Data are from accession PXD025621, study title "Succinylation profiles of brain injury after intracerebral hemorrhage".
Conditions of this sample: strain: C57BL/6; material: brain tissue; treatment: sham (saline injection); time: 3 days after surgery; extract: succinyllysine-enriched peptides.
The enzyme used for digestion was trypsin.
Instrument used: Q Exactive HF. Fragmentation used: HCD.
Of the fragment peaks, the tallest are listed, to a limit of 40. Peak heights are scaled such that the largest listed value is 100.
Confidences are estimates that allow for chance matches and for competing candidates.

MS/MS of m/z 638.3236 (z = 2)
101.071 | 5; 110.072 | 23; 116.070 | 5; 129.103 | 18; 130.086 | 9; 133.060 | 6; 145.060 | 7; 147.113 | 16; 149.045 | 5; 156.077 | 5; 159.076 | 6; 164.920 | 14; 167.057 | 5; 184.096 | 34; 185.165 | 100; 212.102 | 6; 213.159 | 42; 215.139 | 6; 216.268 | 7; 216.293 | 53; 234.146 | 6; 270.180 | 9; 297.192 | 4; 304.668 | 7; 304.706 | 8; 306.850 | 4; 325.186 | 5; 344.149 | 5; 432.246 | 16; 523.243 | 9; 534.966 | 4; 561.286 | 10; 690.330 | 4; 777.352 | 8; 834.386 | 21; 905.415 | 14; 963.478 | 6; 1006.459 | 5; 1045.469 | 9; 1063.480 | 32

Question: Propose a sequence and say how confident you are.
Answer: VLGTAGSEEGK[+100.0160]K - very high, 99%

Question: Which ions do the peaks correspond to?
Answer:
m/z 147.113: y1
m/z 432.246: y3
m/z 561.286: y4
m/z 690.330: y5
m/z 777.352: y6
m/z 834.386: y7
m/z 905.415: y8
m/z 1006.459: y9
m/z 1063.480: y10
m/z 213.159: b2
m/z 270.180: b3
m/z 129.103: y1-H2O
m/z 130.086: y1-NH3
m/z 1045.469: y10-H2O
m/z 523.243: y10-H2O++
m/z 185.165: a2
m/z 145.060: internal GS
m/z 159.076: internal GT

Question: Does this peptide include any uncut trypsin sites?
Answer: No, none.

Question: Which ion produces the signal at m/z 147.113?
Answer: That peak, m/z 147.113, is y1: the last residue (K), charge 1+.

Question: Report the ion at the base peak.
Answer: That's a2 at m/z 185.165, in other words the first 2 residues (VL), charge 1+, minus CO.

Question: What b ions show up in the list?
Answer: b2 and b3.